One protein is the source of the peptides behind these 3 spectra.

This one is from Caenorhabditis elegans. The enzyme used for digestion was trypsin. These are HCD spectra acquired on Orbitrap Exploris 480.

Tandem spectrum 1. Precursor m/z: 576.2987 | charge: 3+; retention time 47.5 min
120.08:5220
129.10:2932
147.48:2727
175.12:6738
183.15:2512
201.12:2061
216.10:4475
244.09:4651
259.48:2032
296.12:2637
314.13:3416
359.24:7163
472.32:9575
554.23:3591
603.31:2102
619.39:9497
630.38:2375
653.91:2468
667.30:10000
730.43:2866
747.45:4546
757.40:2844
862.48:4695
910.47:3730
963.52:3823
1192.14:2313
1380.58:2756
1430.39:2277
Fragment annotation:
120.08  imm(F)
175.12  y1
216.10  int(DQ-CO)
244.09  int(DQ)
296.12  int(PTD-H2O)
314.13  int(PTD)
359.24  y3
472.32  y4
554.23  b4
603.31  b5-CH4SO
619.39  y5
667.30  b5
730.43  y6-NH3
747.45  y6
862.48  y7
963.52  y8
Proposed peptide: KM(+15.99)YDLPTDQFLAIR (very high, 99%)

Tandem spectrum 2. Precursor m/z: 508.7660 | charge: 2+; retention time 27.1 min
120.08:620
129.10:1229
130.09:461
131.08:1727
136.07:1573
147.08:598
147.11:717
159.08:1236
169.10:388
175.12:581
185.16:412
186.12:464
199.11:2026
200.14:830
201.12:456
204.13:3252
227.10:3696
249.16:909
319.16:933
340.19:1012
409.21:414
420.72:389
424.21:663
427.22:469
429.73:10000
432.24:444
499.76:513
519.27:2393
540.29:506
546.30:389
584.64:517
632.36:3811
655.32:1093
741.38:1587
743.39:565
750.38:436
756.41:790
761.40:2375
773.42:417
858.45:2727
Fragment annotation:
129.10  y1-H2O
130.09  y1-NH3
131.08  a2
147.11  y1
159.08  b2
186.12  y2-H2O
199.11  int(TP)
201.12  int(IS)
204.13  y2
227.10  int(PE)
319.16  y3
340.19  int(PEI)
420.72  y8-H2O++
427.22  int(PEIS)
429.73  y8++
432.24  y4
499.76  p-H2O++
519.27  y5
632.36  y6
655.32  int(PEISID)
743.39  y7-H2O
761.40  y7
858.45  y8
Proposed peptide: GTPEISIDGK (very high, 99%)

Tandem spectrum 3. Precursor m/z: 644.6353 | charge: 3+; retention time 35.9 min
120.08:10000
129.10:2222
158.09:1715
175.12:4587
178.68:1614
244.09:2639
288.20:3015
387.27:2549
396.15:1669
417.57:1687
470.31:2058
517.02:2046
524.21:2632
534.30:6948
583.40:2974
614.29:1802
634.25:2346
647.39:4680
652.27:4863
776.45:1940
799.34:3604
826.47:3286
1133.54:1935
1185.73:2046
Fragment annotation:
120.08  imm(F)
158.09  y1-NH3
175.12  y1
244.09  int(NE)
288.20  y2
387.27  y3
396.15  b3
470.31  y4-CH4SO
524.21  b4
534.30  y4
634.25  b5-H2O
647.39  y5
652.27  b5
799.34  b6
826.47  y7-CH4SO
Proposed peptide: EHEQQFNEDQLM(+15.99)VLR (very high, 99%)

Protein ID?
Proteasome activator complex subunit 4 (C14C10.5, Q17971).